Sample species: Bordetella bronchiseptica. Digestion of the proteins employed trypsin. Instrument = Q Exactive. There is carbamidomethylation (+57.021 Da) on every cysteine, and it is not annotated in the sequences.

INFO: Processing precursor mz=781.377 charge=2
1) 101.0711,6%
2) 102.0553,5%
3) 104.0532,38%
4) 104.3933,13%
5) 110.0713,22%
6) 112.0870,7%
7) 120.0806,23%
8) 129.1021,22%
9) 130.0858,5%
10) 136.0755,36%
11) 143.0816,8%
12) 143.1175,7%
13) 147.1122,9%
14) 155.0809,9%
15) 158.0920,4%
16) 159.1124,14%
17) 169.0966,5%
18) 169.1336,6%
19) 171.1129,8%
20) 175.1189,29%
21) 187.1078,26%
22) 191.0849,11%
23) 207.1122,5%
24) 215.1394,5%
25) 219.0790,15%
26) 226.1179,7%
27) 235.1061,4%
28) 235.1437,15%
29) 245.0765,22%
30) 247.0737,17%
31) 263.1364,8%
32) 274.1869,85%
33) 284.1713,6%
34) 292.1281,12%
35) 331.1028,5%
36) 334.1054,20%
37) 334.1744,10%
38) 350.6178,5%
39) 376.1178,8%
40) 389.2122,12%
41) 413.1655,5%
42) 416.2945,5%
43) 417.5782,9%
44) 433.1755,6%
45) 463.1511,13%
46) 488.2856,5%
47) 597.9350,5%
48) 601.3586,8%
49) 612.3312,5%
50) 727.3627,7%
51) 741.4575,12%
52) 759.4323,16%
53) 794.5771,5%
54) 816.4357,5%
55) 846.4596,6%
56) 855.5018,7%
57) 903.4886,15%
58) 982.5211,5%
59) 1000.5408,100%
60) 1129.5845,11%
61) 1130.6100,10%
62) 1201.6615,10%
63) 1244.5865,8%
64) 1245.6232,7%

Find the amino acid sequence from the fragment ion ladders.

Precursor (2+) at m/z 781.377: neutral mass 1560.739 Da.

y series, read from the C-terminus, starting from water plus a proton (19.018):
y1 175.1189: +156.1011 = R
y2 274.1869: +99.0680 = V
y3 389.2122: +115.0253 = D
y4 488.2856: +99.0734 = V
y5 601.3586: +113.0730 = L/I
y7 759.4323: +158.0737 = tentatively A + S, or G + T, order unknown
y8 846.4596: +87.0273 = S
y9 903.4886: +57.0290 = G
y10 1000.5408: +97.0522 = P
y11 1129.5845: +129.0437 = E
MH+ - last y ion: 432.16 = a gap that this step does not resolve

Stepping through the b ions from the N-terminus, beginning from a proton (1.007):
b2 187.1078: +186.1005 = tentatively S + V, order unknown
b4 433.1755: +246.0677 = tentatively D + M, order unknown

Reading, N- to C-terminus: (186.1005 Da)(246.0677 Da)EPGS(158.0737 Da)LVDVR (unresolved stretches are given as masses). L = Leu or Ile.

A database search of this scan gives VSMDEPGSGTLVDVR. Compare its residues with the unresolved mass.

VS accounts for the 186.1005 gap (calc. 186.100).
MD accounts for the 246.0677 gap (calc. 246.067).
GT accounts for the 158.0737 gap (calc. 158.069).
Whole peptide: calculated 1560.745 Da, measured 1560.739.

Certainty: secure, 99%
Assignments:
y1+	175.1189
y2+	274.1869
y3+	389.2122
y4+	488.2856
y5+	601.3586
y7+	759.4323
y8+	846.4596
y9+	903.4886
y10+	1000.5408
y11+	1129.5845
b2+	187.1078
b4+	433.1755
y1-NH3+	158.0920
y10-H2O+	982.5211
b2-H2O+	169.0966
a2+	159.1124
PG internal	155.0809
SM-CO internal	191.0849
TL internal	215.1394
SM internal	219.0790
DE internal	245.0765
MD internal	247.0737
SMD internal	334.1054
MDE internal	376.1178
SMDE internal	463.1511
Imm-E	102.0553
Imm-M	104.0532
Imm-R-NH3	112.0870